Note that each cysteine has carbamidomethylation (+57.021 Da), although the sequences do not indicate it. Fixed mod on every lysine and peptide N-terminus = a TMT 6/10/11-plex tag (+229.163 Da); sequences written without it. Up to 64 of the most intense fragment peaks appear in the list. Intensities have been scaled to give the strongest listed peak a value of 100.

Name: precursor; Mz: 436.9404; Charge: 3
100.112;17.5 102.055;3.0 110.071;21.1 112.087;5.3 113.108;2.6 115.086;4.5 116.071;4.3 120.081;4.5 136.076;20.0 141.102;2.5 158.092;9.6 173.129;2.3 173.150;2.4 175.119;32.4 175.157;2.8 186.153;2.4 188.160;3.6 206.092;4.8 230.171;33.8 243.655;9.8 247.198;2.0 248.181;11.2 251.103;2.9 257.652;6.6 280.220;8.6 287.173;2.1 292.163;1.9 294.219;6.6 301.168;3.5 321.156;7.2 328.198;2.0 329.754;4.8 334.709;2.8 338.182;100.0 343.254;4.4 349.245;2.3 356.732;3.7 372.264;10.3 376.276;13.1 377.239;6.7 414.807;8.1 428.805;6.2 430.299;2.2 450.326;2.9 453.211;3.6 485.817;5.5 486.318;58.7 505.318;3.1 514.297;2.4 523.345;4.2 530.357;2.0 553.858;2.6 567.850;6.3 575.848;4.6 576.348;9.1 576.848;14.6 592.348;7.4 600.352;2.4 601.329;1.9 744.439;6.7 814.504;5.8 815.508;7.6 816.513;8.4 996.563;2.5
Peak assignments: 175.119 y1, 338.182 y2, 453.211 y3, 294.219 b1++, 372.264 b3++, 428.805 b4++, 486.318 b5++, 567.850 b6++, 158.092 y1-NH3, 321.156 y2-NH3, 112.087 imm R-NH3, 136.076 imm Y, 230.171 cleaved tag
Top candidate: KVGIN(+0.98)YR (confidence 98%)
Molecular formula: C54[13C]8H103N13[15N]2O15 | Monoisotopic mass: 1307.7967 Da | Precursor error: +2.0 ppm | Share of listed intensity explained: 53% | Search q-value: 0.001 | Protein: Complement factor B (CFB, A0A8C0RS56) | Precursor neutral mass: 1307.799 Da | Order not fixed by the main ion series: V2-G3

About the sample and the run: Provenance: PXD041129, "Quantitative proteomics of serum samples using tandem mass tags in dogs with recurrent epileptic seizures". The sample comes from Canis lupus. Recorded for this sample: material: serum. The protease here was trypsin. The measurements were made on Q Exactive.